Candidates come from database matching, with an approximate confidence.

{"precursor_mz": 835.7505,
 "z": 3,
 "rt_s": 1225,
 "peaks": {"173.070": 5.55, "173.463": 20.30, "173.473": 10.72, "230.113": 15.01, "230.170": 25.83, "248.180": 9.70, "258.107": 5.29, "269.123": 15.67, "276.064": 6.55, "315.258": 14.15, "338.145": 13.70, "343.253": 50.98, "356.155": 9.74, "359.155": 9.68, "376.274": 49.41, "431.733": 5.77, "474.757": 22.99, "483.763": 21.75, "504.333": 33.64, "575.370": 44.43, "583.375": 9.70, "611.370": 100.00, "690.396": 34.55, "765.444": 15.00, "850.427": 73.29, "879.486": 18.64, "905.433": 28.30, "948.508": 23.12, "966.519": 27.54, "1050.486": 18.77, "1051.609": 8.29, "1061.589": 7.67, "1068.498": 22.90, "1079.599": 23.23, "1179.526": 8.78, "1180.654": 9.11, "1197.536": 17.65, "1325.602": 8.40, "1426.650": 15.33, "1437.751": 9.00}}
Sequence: [TMT6plex]-IPGNPGNSITQEW[Dioxidation]C[Carbamidomethyl]DAQK[TMT6plex] - 90%
Chemical formula: C101[13C]8H171N27[15N]2O36S
Monoisotopic mass: 2504.2371 Da
Matched intensity: 84%
Bond coverage: 14 of 17
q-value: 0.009
From protein: Glucanase (CTHT_0031000, G0S477)
Species: Chaetomium thermophilum
Residues the ladder does not order: P2-N4, P5-G6
Marked peaks: b4 at 611.370, y5 at 850.427, b1 at 343.253, y1 at 376.274, y3 at 575.370, y4 at 690.396, y2 at 504.333, b8 at 966.519, cleaved tag at 230.170, b9 at 1079.599, b8-H2O at 948.508, y6 at 1068.498, y6-H2O at 1050.486, b7 at 879.486, y7 at 1197.536, internal PGN at 269.123, y9 at 1426.650, internal TQ at 230.113, b6 at 765.444, a1 at 315.258, internal PGNS at 356.155, a4 at 583.375, internal TQE at 359.155, b10 at 1180.654, b12 at 1437.751, y7-H2O at 1179.526, y8 at 1325.602, a9 at 1051.609, b9-H2O at 1061.589, internal C[Carbamidomethyl]D at 276.064, internal QE at 258.107

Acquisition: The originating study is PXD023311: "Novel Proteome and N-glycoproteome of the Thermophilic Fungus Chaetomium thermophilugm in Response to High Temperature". Derived from Thermochaetoides thermophila. Sample conditions: strain: CGMCC 3.17990; material: mycelium; medium: CCM medium; time: 3 days growth; temperature: 30, 50 and 55 °C mixed in one TMT set; fraction: 17. The enzyme used for digestion was trypsin. Spectra were recorded on Q Exactive Plus using HCD fragmentation.